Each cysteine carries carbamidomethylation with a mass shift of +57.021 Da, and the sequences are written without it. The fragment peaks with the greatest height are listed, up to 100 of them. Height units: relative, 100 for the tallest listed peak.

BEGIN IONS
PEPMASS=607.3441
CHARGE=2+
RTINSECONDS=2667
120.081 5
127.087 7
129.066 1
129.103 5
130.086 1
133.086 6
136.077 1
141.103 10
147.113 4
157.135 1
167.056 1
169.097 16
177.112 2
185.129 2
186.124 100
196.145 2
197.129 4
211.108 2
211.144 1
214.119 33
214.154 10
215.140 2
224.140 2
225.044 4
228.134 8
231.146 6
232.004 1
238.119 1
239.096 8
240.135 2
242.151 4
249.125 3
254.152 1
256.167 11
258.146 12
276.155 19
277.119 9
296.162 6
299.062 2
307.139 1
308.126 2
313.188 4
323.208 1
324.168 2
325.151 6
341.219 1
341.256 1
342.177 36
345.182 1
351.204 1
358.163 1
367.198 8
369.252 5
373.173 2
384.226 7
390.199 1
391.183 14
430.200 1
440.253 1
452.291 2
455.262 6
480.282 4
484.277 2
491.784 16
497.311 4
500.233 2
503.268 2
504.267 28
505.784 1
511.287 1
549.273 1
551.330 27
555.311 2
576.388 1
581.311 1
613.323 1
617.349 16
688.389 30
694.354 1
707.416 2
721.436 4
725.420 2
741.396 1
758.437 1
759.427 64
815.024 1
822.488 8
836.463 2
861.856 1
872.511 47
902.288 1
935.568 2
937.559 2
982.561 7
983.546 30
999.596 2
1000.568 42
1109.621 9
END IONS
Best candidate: NVQIAAILDQ[Deamidated]K
Chance of being right: 99%
Cleavages seen: 9 of 10
Protein: RUN and FYVE domain-containing protein 2 (RUFY2, Q8WXA3)
Location: 196-206
Taxon: Homo sapiens
Precursor neutral mass: 1212.674 Da
Residues the ladder does not order: N1-V2
Marked peaks: 129.103 y1-18; 130.086 y1-17; 147.113 y1; 157.135 internal-IA-28; 185.129 internal-IA; 186.124 a2; 214.119 b2; 214.154 internal-QI-28; 228.134 internal-VQ; 242.151 internal-QI; 256.167 internal-IAA; 258.146 y2-18; 276.155 y2; 313.188 internal-QIA; 324.168 b3-18; 325.151 b3-17; 341.219 internal-VQI; 342.177 b3; 358.163 internal-LDQ[Deamidated]; 369.252 internal-IAAI; 373.173 y3-18; 384.226 internal-QIAA; 391.183 y3; 455.262 b4; 491.784 y9-18^2; 504.267 y4; 617.349 y5; 688.389 y6; 759.427 y7; 872.511 y8; 982.561 y9-18; 983.546 y9-17; 1000.568 y9

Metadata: Sampled organism(s): Homo sapiens. Proteins were proteolysed with trypsin. Fragmentation mode: HCD.